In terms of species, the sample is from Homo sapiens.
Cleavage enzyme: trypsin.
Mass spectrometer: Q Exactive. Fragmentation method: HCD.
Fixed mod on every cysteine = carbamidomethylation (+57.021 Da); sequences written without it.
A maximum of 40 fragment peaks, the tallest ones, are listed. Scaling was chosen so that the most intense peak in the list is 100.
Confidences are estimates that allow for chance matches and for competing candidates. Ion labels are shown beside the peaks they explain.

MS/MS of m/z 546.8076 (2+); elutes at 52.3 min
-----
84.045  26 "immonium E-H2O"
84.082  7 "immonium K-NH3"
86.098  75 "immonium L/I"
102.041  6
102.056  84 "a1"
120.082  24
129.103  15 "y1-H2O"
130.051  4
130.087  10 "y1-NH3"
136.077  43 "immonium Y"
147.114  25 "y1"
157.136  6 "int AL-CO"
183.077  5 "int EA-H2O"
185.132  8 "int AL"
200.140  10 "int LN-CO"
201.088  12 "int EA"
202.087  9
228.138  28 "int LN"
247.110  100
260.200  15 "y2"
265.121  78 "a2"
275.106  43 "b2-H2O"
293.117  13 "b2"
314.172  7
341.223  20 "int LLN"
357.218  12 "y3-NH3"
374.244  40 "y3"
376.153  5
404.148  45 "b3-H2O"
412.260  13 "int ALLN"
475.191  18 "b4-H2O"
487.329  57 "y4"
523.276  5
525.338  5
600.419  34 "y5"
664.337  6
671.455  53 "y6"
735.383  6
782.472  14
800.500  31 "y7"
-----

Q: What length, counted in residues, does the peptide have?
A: Number of residues: 9.

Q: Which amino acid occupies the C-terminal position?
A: Lysine, written K.

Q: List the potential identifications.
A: EYEALLNIK
Probability correct: 0.99